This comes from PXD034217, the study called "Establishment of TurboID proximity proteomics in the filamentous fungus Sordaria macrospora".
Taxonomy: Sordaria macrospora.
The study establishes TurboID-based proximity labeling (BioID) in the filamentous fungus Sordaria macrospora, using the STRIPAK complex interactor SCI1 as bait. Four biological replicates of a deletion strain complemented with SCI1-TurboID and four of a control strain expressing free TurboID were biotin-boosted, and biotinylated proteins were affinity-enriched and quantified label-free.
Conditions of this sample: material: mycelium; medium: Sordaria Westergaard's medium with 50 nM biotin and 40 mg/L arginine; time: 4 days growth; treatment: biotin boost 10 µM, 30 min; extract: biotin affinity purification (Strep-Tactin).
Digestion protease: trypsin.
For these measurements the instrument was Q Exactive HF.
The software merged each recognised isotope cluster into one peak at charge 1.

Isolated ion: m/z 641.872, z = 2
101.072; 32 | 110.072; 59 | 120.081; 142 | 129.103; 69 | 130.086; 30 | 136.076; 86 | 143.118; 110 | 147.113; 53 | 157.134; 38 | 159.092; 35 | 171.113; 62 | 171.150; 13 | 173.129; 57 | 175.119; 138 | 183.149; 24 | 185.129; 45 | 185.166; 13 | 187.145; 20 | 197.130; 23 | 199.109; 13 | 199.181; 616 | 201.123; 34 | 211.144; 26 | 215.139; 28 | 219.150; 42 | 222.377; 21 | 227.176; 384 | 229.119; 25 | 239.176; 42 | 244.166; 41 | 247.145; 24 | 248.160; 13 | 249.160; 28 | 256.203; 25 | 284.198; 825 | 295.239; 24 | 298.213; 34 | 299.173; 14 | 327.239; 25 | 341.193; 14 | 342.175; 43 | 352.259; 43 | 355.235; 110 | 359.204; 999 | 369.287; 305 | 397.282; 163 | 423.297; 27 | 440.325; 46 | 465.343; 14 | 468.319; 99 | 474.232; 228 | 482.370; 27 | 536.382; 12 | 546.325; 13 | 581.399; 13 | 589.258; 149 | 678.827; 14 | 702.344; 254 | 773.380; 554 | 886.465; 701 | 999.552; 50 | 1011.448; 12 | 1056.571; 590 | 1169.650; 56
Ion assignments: 175.119 is y1+ | 359.204 is y3+ | 474.232 is y4+ | 589.258 is y5+ | 702.344 is y6+ | 773.380 is y7+ | 886.465 is y8+ | 999.552 is y9+ | 1056.571 is y10+ | 1169.650 is y11+ | 227.176 is b2+ | 284.198 is b3+ | 397.282 is b4+ | 581.399 is b6+ | 341.193 is y3-H2O+ | 342.175 is y3-NH3+ | 199.181 is a2+ | 256.203 is a3+ | 369.287 is a4+ | 143.118 is LG-CO internal | 157.134 is LA-CO internal | 171.113 is LG internal | 185.129 is LA internal | 201.123 is LD-CO internal | 229.119 is LD internal | 298.213 is ILA internal | 355.235 is GILA internal
ID: ILGILALDDPSR (confidence 99%)
Theoretical neutral mass: 1281.7293 Da | Intensity explained: 83% | Backbone bonds with an ion: 10 of 11 | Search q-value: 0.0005 | From protein: Biotin carboxylase (SMACR_09567, A0A8S8ZG96) | Position in protein: 755-766 | Species: Sordaria macrospora | Measured neutral mass: 1281.729 Da | Peptide ends: one end was not made by the enzyme | Residues whose order the peaks leave open: P10-S11